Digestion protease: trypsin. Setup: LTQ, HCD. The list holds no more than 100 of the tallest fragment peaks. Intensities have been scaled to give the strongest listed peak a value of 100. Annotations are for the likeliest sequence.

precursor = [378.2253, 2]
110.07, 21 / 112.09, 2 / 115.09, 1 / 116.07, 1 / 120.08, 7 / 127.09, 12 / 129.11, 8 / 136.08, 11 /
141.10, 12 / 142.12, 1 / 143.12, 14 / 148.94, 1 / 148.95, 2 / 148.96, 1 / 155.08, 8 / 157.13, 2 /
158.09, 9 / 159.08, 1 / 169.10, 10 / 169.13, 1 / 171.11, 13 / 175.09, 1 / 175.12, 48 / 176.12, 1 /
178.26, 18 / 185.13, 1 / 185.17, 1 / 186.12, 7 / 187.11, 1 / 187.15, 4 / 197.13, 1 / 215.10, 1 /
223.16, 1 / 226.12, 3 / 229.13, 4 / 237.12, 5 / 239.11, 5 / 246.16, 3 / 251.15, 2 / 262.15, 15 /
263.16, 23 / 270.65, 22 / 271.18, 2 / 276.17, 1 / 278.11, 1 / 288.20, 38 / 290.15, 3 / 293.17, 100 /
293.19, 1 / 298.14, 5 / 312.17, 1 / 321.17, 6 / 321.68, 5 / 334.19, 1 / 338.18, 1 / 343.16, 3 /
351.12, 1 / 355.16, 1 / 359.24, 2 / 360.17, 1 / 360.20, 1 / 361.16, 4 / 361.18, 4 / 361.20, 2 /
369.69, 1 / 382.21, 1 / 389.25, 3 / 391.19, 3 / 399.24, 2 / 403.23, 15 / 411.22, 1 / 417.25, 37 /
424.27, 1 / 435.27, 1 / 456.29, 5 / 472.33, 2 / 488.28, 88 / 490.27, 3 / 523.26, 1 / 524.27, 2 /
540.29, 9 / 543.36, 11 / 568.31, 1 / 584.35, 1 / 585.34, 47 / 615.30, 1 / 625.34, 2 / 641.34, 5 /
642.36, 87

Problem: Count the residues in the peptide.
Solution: It has 7 residues.

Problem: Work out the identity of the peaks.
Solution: 112.09 -> imm. R-NH3 | 127.09 -> internal GP-CO | 141.10 -> internal PA-CO | 143.12 -> a2 | 155.08 -> internal GP | 158.09 -> y1-NH3 | 169.10 -> internal PA | 171.11 -> b2 | 175.12 -> y1 | 226.12 -> internal GPA | 271.18 -> y2-NH3 | 288.20 -> y2 | 293.17 -> y5++ | 298.14 -> internal PAE | 321.68 -> y6++ | 355.16 -> internal GPAE | 399.24 -> y3-H2O | 411.22 -> internal PAEL | 417.25 -> y3 | 488.28 -> y4 | 568.31 -> y5-NH3 | 585.34 -> y5 | 625.34 -> y6-NH3 | 642.36 -> y6

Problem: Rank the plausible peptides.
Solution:
1) LGPAELR (near certain, 99%)

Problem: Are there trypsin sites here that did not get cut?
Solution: No site was missed.

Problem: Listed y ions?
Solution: y1, y2, y3, y4, y5 and y6.

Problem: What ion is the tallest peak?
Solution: The ion y5++ accounts for m/z 293.17: the last 5 residues (PAELR), charge 2+.

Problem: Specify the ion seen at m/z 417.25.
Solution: At m/z 417.25: y3, corresponding to the last 3 residues (ELR), charge 1+.